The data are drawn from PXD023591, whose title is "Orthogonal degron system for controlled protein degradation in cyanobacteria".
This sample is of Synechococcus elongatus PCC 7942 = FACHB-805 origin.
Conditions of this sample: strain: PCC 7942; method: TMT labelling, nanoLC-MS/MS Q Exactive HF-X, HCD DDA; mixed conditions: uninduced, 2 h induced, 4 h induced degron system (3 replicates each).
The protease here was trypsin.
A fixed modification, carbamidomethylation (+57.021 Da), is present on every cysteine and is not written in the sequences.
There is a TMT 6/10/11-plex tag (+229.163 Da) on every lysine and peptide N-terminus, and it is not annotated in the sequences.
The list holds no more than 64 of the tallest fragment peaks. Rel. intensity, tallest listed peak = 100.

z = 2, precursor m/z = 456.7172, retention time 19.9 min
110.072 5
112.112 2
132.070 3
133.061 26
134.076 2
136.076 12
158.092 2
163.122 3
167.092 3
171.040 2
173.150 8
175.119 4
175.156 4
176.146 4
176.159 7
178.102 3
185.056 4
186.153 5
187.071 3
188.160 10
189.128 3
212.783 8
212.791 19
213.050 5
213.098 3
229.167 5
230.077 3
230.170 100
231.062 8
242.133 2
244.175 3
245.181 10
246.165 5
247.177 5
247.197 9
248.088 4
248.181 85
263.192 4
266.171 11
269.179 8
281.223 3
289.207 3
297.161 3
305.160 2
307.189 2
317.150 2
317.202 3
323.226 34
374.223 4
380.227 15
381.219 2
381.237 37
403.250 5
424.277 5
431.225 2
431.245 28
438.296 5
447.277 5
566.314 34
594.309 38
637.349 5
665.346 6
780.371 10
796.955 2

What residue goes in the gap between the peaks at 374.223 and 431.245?
They sit 57.022 apart, and that matches glycine (G) (residue mass 57.021).

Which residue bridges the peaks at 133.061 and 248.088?
The peaks are 115.027 apart, matching aspartate (D) with residue mass 115.027.

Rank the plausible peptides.
SGGYADN (prob. 0.99)

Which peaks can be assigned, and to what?
133.061 [y1]; 248.088 [y2]; 317.202 [b1]; 374.223 [b2]; 431.245 [b3]; 594.309 [b4]; 665.346 [b5]; 780.371 [b6]; 230.077 [y2-H2O]; 231.062 [y2-NH3]; 289.207 [a1]; 403.250 [a3]; 566.314 [a4]; 637.349 [a5]; 136.076 [imm(Y)]; 230.170 [cleaved tag]

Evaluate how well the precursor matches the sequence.
Against the calculated m/z of 456.7167, the error is +1.2 ppm.